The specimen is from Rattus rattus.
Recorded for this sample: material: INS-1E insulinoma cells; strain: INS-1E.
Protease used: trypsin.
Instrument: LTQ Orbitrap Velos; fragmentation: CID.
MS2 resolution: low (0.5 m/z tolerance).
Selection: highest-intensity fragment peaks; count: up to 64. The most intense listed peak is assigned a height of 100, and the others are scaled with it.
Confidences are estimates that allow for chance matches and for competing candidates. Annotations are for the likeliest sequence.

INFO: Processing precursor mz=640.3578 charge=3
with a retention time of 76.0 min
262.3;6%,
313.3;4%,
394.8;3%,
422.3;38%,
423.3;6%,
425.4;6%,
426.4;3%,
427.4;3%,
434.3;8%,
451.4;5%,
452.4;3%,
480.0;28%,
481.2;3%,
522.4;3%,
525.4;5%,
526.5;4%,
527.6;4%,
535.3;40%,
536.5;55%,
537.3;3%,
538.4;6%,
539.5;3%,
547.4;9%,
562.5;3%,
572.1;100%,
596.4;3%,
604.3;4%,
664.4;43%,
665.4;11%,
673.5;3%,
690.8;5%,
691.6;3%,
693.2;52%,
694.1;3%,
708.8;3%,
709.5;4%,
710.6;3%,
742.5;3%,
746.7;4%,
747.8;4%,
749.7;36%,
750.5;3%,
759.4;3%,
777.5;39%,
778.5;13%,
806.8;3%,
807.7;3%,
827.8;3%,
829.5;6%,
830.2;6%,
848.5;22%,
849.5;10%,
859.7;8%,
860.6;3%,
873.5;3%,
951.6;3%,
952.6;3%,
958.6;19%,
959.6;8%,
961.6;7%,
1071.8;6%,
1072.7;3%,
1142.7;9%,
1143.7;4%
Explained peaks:
- 262.3: y2
- 422.3: y3
- 535.3: y4
- 664.4: y5
- 777.5: y6
- 848.5: y7
- 961.6: y8
- 434.3: b1
- 547.4: b2
- 859.7: b6
- 958.6: b7
- 480.0: b7++
- 1071.8: b8
- 536.5: b8++
- 1142.7: b9
- 572.1: b9++
- 693.2: b11++
- 749.7: b12++
- 673.5: b4-H2O
- 423.3: y3 isotope
- 665.4: y5 isotope
- 778.5: y6 isotope
- 849.5: y7 isotope
- 860.6: b6 isotope
- 959.6: b7 isotope
- 1072.7: b8 isotope
- 1143.7: b9 isotope
Best candidate: [+304.2054]-ELSGPAVLAIELC[+57.0215]SR (prob. 0.99)
Formula: C76[13C]7H143N22[15N]O26S; Precursor mass error: +0.8 ppm; Protein match: DNA polymerase delta catalytic subunit (Pold1, O54747); Location: 177-191; Residues whose order the peaks leave open: S3-A6, S14-R15